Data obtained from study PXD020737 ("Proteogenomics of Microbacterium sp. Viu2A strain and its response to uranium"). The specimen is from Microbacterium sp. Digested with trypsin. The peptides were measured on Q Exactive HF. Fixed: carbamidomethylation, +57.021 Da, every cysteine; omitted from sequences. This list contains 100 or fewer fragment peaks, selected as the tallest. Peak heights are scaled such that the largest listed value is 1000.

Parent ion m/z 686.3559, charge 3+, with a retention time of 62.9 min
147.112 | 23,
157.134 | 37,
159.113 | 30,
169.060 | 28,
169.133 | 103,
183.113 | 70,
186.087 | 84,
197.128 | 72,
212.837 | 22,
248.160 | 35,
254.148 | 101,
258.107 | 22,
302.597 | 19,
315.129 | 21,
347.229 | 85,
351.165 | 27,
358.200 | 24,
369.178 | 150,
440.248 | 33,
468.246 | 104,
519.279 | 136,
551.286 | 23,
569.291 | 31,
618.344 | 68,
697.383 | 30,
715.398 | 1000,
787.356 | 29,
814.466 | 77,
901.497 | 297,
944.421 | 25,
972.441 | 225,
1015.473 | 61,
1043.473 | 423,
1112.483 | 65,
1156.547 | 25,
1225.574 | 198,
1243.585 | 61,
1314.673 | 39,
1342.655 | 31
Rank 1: GQEVRDTGEAISVPVGDVTK
Confidence: very strong
PTMs: none
Calculated monoisotopic mass: 2056.0437 Da
Error: +1.1 ppm
Explained intensity: 89%
Protein: F0F1 ATP synthase subunit beta (atpD, A0ACD4B2A3)
Location: 82-101
Order not fixed by the main ion series: G1-Q2, V4-E9, G16-D17
Annotation:
m/z 147.112: y1
m/z 169.060: b2-NH3
m/z 169.133: int. VP-CO
m/z 186.087: b2
m/z 197.128: int. VP
m/z 248.160: y2
m/z 254.148: int. PVG
m/z 258.107: int. QE
m/z 315.129: b3
m/z 347.229: y3
m/z 358.200: y7++
m/z 369.178: int. PVGD
m/z 468.246: int. PVGDV
m/z 519.279: y5
m/z 569.291: int. PVGDVT
m/z 618.344: y6
m/z 697.383: y7-H2O
m/z 715.398: y7
m/z 814.466: y8
m/z 901.497: y9
m/z 972.441: b9
m/z 1015.473: a10
m/z 1043.473: b10
m/z 1156.547: b11
m/z 1225.574: b12-H2O
m/z 1243.585: b12
m/z 1342.655: b13